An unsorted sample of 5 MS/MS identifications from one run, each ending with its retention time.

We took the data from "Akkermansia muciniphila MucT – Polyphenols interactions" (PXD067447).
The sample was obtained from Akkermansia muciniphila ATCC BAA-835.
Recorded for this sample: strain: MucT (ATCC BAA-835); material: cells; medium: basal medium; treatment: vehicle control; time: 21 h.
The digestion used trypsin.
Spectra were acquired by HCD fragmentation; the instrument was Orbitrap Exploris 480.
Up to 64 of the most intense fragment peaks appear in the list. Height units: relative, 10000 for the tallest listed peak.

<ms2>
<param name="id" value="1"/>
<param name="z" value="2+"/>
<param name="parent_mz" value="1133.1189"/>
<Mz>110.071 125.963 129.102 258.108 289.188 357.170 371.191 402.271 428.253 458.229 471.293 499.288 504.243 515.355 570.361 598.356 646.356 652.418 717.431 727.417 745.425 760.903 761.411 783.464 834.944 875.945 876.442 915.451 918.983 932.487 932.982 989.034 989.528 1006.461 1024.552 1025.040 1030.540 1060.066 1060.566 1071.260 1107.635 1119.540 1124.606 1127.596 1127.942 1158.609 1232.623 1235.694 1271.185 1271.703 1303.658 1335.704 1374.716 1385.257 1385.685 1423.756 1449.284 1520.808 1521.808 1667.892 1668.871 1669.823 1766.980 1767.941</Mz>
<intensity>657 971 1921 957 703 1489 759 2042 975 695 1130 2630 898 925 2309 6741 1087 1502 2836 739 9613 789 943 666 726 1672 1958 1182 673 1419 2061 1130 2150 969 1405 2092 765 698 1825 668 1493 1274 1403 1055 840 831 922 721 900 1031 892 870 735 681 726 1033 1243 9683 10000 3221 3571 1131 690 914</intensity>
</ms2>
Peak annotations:
m/z 1521.808: y15 iso1
m/z 1520.808: y15
m/z 745.425: b7
m/z 598.356: b6
m/z 1667.892: y16
m/z 717.431: a7
m/z 499.288: b5
m/z 570.361: a6
m/z 989.528: b19^2 iso1
m/z 932.982: b18^2 iso1
m/z 402.271: y4
m/z 876.442: b17^2 iso1
m/z 129.102: y1-18
m/z 1060.566: y21-17^2
m/z 875.945: b17^2
m/z 652.418: y6
m/z 1107.635: y11
m/z 932.487: b18^2
m/z 1024.552: b20^2
m/z 1124.606: parent-17^2
m/z 471.293: a5
m/z 989.034: b19^2
m/z 1423.756: y14
m/z 428.253: b4
m/z 258.108: DAA internal
m/z 761.411: y15^2 iso1
m/z 515.355: y5
m/z 1158.609: b11
m/z 760.903: y15^2
m/z 1030.540: b10
m/z 371.191: LDAA internal
m/z 727.417: b7-18
m/z 1235.694: y12
m/z 289.188: y3
m/z 1060.066: b21^2
m/z 783.464: y7
m/z 110.071: imm(H)
Top candidate: KLDAAVFPGMQGGPLMHIIAAK
How sure: secure, 99%
tR = 38.1 min

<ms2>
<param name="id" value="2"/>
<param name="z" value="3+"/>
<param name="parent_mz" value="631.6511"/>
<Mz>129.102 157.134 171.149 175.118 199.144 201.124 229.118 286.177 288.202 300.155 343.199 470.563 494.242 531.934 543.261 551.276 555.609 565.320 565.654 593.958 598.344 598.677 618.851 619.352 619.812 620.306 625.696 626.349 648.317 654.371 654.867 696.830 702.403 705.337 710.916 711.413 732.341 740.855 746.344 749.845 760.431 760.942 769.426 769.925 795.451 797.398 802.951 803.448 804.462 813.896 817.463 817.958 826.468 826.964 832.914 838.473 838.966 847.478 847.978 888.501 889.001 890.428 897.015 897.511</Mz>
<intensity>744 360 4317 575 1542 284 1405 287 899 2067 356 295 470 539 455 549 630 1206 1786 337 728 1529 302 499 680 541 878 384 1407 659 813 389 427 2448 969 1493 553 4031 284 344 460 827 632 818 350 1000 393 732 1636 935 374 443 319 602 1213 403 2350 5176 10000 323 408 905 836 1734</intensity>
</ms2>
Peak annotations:
m/z 740.855: y13^2
m/z 705.337: y12^2
m/z 300.155: b3
m/z 648.317: y11^2
m/z 229.118: b2
m/z 832.914: y15^2
m/z 797.398: y14^2
m/z 890.428: y16^2
m/z 619.812: y10^2
m/z 555.609: y15^3
m/z 175.118: y1
m/z 732.341: y13-17^2
m/z 551.276: y9^2
m/z 531.934: y14^3
m/z 696.830: y12-17^2
m/z 343.199: y5^2
m/z 593.958: y16^3
m/z 201.124: a2
Top candidate: LDALANGHGTEEAPRWR
How sure: secure, 99%
tR = 19.4 min

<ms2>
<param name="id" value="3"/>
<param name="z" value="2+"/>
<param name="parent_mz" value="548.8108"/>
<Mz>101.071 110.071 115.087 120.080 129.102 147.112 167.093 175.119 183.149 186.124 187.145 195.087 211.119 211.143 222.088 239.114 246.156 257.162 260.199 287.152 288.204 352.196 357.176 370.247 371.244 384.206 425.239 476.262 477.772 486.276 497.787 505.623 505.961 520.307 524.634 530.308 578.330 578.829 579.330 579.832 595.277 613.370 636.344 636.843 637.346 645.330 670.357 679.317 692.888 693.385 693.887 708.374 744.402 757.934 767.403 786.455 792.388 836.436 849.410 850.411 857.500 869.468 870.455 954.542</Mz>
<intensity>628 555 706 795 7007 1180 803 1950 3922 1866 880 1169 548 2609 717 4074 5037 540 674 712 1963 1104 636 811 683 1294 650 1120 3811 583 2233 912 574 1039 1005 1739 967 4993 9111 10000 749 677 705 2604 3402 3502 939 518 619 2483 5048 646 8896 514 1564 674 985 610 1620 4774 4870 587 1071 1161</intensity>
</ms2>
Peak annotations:
m/z 744.402: y7
m/z 246.156: y2
m/z 857.500: y8
m/z 477.772: y9^2
m/z 645.330: y6
m/z 175.119: y1
m/z 530.308: y5
m/z 954.542: y9
m/z 115.087: a2
m/z 425.239: PIVD internal
Top candidate: AAPIVDANVAR
How sure: secure, 99%
tR = 17.2 min

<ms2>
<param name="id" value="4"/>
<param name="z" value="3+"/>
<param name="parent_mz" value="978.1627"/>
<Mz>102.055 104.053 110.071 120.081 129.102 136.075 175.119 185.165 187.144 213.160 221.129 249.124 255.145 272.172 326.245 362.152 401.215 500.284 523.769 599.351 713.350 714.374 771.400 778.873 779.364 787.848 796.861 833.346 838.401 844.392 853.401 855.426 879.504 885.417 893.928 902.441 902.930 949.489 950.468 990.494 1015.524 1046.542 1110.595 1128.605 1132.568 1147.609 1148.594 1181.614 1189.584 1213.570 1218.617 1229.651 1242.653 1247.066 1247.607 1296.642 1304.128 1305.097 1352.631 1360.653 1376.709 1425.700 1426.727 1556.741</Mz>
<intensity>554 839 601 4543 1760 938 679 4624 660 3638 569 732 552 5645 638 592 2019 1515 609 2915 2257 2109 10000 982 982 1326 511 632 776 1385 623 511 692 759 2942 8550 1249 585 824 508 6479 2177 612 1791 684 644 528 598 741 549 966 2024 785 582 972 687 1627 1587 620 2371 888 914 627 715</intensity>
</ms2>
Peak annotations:
m/z 771.400: y7
m/z 902.441: y8
m/z 1015.524: y9
m/z 272.172: y2
m/z 185.165: a2
m/z 120.081: imm(F)
m/z 213.160: b2
m/z 893.928: b16-18^2
m/z 599.351: y5
m/z 1360.653: y24^2
m/z 713.350: b13^2
m/z 714.374: y6
m/z 1229.651: y11
m/z 401.215: y3
m/z 1128.605: y10
m/z 1304.128: y23^2
m/z 500.284: y4
m/z 902.930: b16^2
m/z 778.873: b14^2
m/z 1425.700: b13
m/z 1376.709: y12
m/z 104.053: imm(M)
m/z 950.468: b17-18^2
m/z 838.401: b8-17
m/z 885.417: y8-17
m/z 1189.584: y21^2
m/z 249.124: FT internal
m/z 1556.741: b14
m/z 1296.642: b12
m/z 175.119: y1
m/z 326.245: b3
m/z 1110.595: b10
m/z 1181.614: b11
m/z 221.129: FT-28 internal
m/z 102.055: imm(E)
m/z 255.145: y2-17
m/z 855.426: b8
Top candidate: VILNDDNAVRADEMFTILMGDVVEPR
How sure: probable, 90%
tR = 55.5 min

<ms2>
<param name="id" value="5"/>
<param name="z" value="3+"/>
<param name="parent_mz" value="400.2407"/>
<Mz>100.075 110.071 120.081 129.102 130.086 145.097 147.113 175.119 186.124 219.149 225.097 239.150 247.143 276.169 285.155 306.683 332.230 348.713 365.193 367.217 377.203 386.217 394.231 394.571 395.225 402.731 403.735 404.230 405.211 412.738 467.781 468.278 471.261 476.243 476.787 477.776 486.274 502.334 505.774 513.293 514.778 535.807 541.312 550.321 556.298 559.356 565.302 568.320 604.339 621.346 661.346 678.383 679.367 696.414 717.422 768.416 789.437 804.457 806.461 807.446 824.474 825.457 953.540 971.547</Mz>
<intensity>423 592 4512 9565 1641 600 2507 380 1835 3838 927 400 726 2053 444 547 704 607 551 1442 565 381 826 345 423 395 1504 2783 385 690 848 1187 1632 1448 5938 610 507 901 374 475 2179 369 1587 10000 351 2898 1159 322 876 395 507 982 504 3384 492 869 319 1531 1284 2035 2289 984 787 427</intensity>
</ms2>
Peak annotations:
m/z 550.321: y10^2
m/z 129.102: y1-18
m/z 476.787: y9^2
m/z 120.081: imm(F)
m/z 219.149: a2
m/z 696.414: y7
m/z 559.356: y6
m/z 404.230: y8-17^2
m/z 147.113: y1
m/z 824.474: y8
m/z 276.169: FK internal
m/z 807.446: y8-17
m/z 186.124: GK internal
m/z 130.086: y1-17
m/z 367.217: y10^3
m/z 468.278: y9-17^2
m/z 502.334: y5
m/z 247.143: b2
m/z 332.230: y3
m/z 412.738: y8^2
m/z 348.713: y7^2
m/z 110.071: imm(H)
m/z 365.193: HGGI internal
m/z 486.274: b4-17
m/z 679.367: b6-18
m/z 285.155: GGIG internal
Top candidate: VFKQHGGIGKK
How sure: secure, 99%
Likely interfering peptide: ATSHSLKAETR/3 at m/z 400.88, with y1 175.119, y3 405.211, y4 476.243, y5 604.339, y6 717.422, y7 804.457
tR = 7.1 min